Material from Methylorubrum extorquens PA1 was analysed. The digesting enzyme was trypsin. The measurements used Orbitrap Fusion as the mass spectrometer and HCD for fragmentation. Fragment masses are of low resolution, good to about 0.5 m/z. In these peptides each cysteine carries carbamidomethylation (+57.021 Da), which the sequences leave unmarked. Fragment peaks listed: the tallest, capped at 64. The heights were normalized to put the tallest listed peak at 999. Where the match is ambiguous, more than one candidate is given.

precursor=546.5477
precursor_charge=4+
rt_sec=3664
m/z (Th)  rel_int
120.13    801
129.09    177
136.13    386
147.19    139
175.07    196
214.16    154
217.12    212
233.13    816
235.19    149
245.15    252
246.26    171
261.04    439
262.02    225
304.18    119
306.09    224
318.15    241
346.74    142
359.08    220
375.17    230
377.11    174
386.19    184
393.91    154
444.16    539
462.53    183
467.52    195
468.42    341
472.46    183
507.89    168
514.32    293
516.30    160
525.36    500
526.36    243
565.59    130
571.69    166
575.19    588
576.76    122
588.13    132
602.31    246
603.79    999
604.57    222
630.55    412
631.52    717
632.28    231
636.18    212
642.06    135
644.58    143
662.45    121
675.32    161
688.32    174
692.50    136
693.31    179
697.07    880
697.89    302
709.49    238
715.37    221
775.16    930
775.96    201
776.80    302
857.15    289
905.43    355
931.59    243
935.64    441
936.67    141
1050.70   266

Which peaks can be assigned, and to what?
| m/z | ion |
|---|---|
| 603.79 | y(16)^3 |
| 775.16 | y(14)^2 |
| 697.07 | y(12)^2 |
| 233.13 | a(2) |
| 120.13 | F immonium |
| 631.52 | y(11)^2 |
| 575.19 | y(10)^2 |
| 444.16 | y(4) |
| 525.36 | y(9)^2 |
| 935.64 | y(8) |
| 261.04 | b(2) |
| 136.13 | Y immonium |
| 905.43 | y(16)^2 or b(8)-NH3 |
| 468.42 | y(8)^2 |
| 709.49 | y(6) |
| 375.17 | b(3) |
| 129.09 | y(1)-H2O |
| 675.32 | b(6)-NH3 |
| 936.67 | y(8) M+1 |
| 147.19 | y(1) |

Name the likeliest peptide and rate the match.
#1 LFNPYGVMLVNPEKHPTVK | 99%

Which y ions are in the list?
y1, y4, y6, y8, y9, y10, y11, y12, y14 and y16.

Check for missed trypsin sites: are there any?
Missed cleavage count: 1; located after K14.